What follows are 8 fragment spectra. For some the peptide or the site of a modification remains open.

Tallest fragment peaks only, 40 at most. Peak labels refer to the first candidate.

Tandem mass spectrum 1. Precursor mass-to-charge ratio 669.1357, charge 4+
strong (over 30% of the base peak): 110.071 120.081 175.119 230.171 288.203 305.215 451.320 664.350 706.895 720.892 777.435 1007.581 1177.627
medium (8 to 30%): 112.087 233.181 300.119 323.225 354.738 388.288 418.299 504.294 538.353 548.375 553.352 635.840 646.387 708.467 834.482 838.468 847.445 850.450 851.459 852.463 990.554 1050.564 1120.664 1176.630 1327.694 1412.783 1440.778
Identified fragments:
  175.119 y1 +R
  708.467 y3 +TK(+304.21)
  354.738 y3²⁺
  1007.581 y6 +PSD
  504.294 y6²⁺
  1120.664 y7 +L
  635.840 b9²⁺
  1327.694 b10 +G
  664.350 b10²⁺
  1440.778 b11 +L
  720.892 b11²⁺
  777.435 b12²⁺ +L
  990.554 y6-NH3
  646.387 b3-NH3
  1412.783 a11
  300.119 int PSD
  112.087 Imm-R-NH3
  120.081 Imm-F
  305.215 intact tag
Best match: (+304.21)-TRTFNTSTGGLLLPSDTK(+304.21)R
Confidence: probable, 90%
Backbone bonds with an ion: 7 of 18; Precursor neutral mass: 2672.514 Da; Residues the ladder does not order: T1-G9, P14-D16, T17-K18

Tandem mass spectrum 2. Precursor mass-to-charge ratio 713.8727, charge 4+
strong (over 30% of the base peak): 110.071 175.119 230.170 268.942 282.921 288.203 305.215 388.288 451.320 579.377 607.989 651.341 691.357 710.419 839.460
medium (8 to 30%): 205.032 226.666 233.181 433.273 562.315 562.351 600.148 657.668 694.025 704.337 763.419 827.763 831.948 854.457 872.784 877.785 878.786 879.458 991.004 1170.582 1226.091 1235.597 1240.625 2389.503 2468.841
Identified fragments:
  451.320 y1 +K(+304.21)
  579.377 y2 +Q
  710.419 y3 +M
  839.460 y4 +E
  433.273 b1 +(+304.21)-Q
  562.315 b2 +E
  691.357 b3 +E
  562.351 y2-NH3
  110.071 Imm-H
  305.215 intact tag
Best match: (+304.21)-QEELRRM(+15.99)EELHNQEMQK(+304.21)
Confidence: probable, 90%
Backbone bonds with an ion: 7 of 16; Precursor neutral mass: 2851.462 Da; Residues the ladder does not order: L4-Q13

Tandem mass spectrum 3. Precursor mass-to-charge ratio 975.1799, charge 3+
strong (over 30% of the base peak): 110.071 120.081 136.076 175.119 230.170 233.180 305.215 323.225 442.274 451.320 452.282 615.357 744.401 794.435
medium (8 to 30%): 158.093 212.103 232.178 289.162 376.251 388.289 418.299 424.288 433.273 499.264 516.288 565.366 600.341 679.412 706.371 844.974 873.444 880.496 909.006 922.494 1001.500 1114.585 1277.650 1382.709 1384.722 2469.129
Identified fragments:
  175.119 y1 +R
  289.162 y2 +N
  516.288 y4 +NI
  615.357 y5 +V
  744.401 y6 +E
  873.444 y7 +E
  1001.500 y8 +Q
  1114.585 y9 +L
  1277.650 y10 +Y
  452.282 b1 +(+304.21)-F
  565.366 b2 +I
  679.412 b3 +N
  794.435 b4 +D
  922.494 b5 +Q
  158.093 y1-NH3
  499.264 y4-NH3
  424.288 a1
  120.081 Imm-F
  136.076 Imm-Y
  305.215 intact tag
Best match: (+304.21)-FINDQYEK(+304.21)YLQEEVNINR
Confidence: confident, 99%
Backbone bonds with an ion: 14 of 17; Precursor neutral mass: 2922.518 Da; Residues the ladder does not order: Y6-K8, N15-I16

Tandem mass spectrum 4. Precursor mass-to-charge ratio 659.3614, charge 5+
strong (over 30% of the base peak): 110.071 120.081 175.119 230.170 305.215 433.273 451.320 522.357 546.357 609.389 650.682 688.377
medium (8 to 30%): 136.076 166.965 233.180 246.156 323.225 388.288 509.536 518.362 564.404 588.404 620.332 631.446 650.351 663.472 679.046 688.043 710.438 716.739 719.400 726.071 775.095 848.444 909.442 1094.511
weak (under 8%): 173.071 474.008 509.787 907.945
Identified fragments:
  451.320 y1 +K(+304.21)
  522.357 y2 +A
  609.389 y3 +S
  710.438 y4 +T
  650.682 b12³⁺
  688.377 b13³⁺ +L
  726.071 b14³⁺ +I
  775.095 b15³⁺ +F
  110.071 Imm-H
  120.081 Imm-F
  305.215 intact tag
Best match: (+304.21)-K(+304.21)EEGEAFAREHGLIFMETSAK(+304.21)
Confidence: probable, 90%
Backbone bonds with an ion: 8 of 20; Precursor neutral mass: 3291.771 Da; Residues the ladder does not order: K1-G12, M16-E17

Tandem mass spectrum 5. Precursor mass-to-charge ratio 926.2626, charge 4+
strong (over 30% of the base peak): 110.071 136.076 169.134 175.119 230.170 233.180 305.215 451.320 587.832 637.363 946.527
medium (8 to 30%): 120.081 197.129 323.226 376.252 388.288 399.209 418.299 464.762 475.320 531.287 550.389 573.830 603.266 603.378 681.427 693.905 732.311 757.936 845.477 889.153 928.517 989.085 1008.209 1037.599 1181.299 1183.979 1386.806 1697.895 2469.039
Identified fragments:
  451.320 y1 +K(+304.21)
  550.389 y2 +V
  681.427 y3 +M
  1037.599 y6 +IEN
  531.287 b7²⁺
  587.832 b8²⁺ +I
  637.363 b9²⁺ +V
  1386.806 b10 +I
  693.905 b10²⁺
  757.936 b11²⁺ +Q
  889.153 b20³⁺
  305.215 intact tag
Best match: (+304.21)-GTGREQQIVIQSSGGLSK(+304.21)DDIENMVK(+304.21)
Confidence: probable, 90%
Backbone bonds with an ion: 9 of 25; Precursor neutral mass: 3701.021 Da; Residues the ladder does not order: G1-Q7, S12-D20, I21-N23

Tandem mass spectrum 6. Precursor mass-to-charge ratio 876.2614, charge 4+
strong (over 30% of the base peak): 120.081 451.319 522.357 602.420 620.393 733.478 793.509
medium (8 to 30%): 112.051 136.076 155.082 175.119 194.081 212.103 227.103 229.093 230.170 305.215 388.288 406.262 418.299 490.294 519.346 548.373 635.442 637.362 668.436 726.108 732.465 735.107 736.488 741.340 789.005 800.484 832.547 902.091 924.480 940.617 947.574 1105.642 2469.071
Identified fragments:
  451.319 y1 +K(+304.21)
  522.357 y2 +A
  635.442 y3 +I
  736.488 y4 +T
  793.509 y5 +G
  406.262 b1 +(+304.21)-T
  519.346 b2 +L
  620.393 b3 +T
  733.478 b4 +I
  832.547 b5 +V
  947.574 b6 +D
  1105.642 b8 +TG
  229.093 int NN
  305.215 intact tag
Best match: (+304.21)-TLTIVDTGIGM(+15.99)TK(+304.21)ADLINNLGTIAK(+304.21)
Confidence: possible, 50%
Next best: (+304.21)-TLTLVDTGIGM(+15.99)TK(+304.21)ADLINNLGTIAK(+304.21) (possible, 50%)
Precursor neutral mass: 3501.016 Da

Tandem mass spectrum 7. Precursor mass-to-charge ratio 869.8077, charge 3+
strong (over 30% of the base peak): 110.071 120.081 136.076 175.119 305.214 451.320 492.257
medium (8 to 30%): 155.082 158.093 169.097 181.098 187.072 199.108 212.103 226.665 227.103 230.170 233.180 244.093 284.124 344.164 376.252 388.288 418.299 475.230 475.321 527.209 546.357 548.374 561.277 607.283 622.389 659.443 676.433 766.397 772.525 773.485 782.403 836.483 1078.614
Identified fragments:
  175.119 y1 +R
  492.257 y4 +GPY
  376.252 b1 +(+304.21)-A
  475.321 b2 +V
  622.389 b3 +F
  836.483 b5 +VD
  1078.614 b7 +LE
  158.093 y1-NH3
  475.230 y4-NH3
  120.081 Imm-F
  136.076 Imm-Y
  305.214 intact tag
Best match: (+304.21)-AVFVDLEPTVIDEIRNGPYR
Confidence: probable, 90%
Backbone bonds with an ion: 7 of 19; Precursor neutral mass: 2606.401 Da; Residues the ladder does not order: V4-D5, L6-E7, P8-N16, G17-Y19

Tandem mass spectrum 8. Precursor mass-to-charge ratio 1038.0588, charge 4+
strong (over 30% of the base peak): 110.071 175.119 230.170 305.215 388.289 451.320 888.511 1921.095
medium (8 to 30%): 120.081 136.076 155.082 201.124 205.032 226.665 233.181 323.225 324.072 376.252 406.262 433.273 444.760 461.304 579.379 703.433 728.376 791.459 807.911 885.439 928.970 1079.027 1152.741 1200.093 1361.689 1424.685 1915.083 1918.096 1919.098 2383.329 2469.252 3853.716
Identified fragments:
  451.320 y1 +K(+304.21)
  579.379 y2 +Q
  791.459 y4 +PD
  888.511 y5 +P
  444.760 y5²⁺
  376.252 b1 +(+304.21)-A
  807.911 b9²⁺
  928.970 b11²⁺ +LE
  1079.027 b14²⁺ +GEN
  1200.093 b16²⁺ +IE
  120.081 Imm-F
  305.215 intact tag
Best match: (+304.21)-AMEEMNGK(+304.21)DLEGENIEIVFAK(+304.21)PPDQK(+304.21)
Confidence: probable, 90%
Backbone bonds with an ion: 9 of 25; Precursor neutral mass: 4148.206 Da; Residues the ladder does not order: M2-D9, L10-E11, G12-N14, I15-E16, I17-K21, P23-D24

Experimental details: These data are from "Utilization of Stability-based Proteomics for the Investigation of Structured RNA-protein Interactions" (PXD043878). Sample species: Homo sapiens. Recorded for this sample: strain: LNCaP; material: nuclear lysate. The protease used was trypsin. Which instrument and fragmentation? Orbitrap Exploris 480 and HCD.